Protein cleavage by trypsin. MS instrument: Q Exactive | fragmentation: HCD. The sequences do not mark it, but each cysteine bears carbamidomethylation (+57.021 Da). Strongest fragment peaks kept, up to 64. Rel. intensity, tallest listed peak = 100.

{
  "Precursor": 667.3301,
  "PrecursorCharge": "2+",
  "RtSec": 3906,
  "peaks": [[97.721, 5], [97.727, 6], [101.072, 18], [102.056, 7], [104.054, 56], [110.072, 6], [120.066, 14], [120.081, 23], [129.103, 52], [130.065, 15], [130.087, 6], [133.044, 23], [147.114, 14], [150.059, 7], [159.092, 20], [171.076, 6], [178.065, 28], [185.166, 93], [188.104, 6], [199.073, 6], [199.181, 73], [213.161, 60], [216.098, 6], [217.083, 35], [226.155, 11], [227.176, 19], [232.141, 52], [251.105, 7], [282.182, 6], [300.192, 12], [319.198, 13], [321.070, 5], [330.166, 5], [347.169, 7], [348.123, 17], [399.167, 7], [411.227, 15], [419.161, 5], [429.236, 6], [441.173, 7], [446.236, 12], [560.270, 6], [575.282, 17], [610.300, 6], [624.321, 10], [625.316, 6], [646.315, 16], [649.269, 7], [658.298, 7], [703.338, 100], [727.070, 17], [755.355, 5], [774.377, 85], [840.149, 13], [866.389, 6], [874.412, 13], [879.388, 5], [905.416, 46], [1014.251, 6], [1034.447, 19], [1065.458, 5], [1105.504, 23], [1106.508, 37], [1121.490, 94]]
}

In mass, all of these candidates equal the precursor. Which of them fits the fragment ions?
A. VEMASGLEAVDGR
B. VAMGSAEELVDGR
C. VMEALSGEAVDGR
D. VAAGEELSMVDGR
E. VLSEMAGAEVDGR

VLSEMAGAEVDGR, listed as E. How many b and y ions match? 4 for A, 3 for B, 5 for C, 3 for D and 14 for E.

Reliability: 0.99
Labelled peaks: 232.141 is y2 +GR, 347.169 is y3 +D, 446.236 is y4 +V, 575.282 is y5 +E, 646.315 is y6 +A, 703.338 is y7 +G, 774.377 is y8 +A, 905.416 is y9 +M, 1034.447 is y10 +E, 1121.490 is y11 +S, 213.161 is b2 +VL, 300.192 is b3 +S, 429.236 is b4 +E, 560.270 is b5 +M, 282.182 is b3-H2O, 411.227 is b4-H2O, 185.166 is a2, 199.073 is int SE-H2O, 217.083 is int SE, 330.166 is int LSE, 348.123 is int SEM, 419.161 is int SEMA, 102.056 is immonium E, 104.054 is immonium M